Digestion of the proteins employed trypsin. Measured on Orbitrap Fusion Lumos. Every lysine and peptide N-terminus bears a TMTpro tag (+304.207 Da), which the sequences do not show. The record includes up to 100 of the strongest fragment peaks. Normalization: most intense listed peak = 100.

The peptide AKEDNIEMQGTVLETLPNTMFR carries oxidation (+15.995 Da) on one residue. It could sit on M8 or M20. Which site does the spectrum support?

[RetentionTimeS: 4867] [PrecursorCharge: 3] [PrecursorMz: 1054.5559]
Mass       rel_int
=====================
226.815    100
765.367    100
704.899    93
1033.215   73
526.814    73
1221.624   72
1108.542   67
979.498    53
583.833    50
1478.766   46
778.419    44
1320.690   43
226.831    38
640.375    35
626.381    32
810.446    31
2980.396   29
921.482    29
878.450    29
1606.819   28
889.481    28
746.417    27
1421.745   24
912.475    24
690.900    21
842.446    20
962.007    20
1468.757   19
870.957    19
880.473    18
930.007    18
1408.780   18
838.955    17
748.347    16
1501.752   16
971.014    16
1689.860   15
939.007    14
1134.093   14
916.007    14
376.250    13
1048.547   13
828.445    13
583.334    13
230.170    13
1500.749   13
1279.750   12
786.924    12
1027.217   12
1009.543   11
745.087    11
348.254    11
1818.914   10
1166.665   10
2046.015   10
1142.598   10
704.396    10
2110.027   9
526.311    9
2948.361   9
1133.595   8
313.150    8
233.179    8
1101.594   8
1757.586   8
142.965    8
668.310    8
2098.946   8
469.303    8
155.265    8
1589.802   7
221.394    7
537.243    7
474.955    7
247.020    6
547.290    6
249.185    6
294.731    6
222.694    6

The modification is assigned to M8: AKEDNIEM(+15.99)QGTVLETLPNTMFR. M8, not M20, is consistent with y6 at 765.367, y9 at 1108.542 and y10 at 1221.624.

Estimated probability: 0.99
Assigned peaks: 313.150 = PNT internal, 348.254 = a1, 376.250 = b1, 469.303 = b3^2, 526.814 = b4^2, 537.243 = y4-NH3, 583.833 = b5^2, 640.375 = b6^2, 668.310 = y5, 704.899 = b7^2, 748.347 = y6-NH3, 765.367 = y6, 778.419 = b8^2, 842.446 = b9^2, 870.957 = b10^2, 878.450 = y7, 912.475 = b11-H2O^2, 921.482 = b11^2, 962.007 = b12-H2O^2, 971.014 = b12^2, 979.498 = y8, 1033.215 = parent-CH4SO^3, 1048.547 = parent-H2O^3, 1108.542 = y9, 1133.595 = b15-H2O^2, 1134.093 = b15-NH3^2, 1142.598 = b15^2, 1166.665 = b5, 1221.624 = y10, 1279.750 = b6, 1320.690 = y11, 1408.780 = b7, 1421.745 = y12, 1478.766 = y13, 1589.802 = y14-NH3, 1606.819 = y14, 1689.860 = y15-CH4SO, 2046.015 = y18-CH4SO, 2110.027 = y18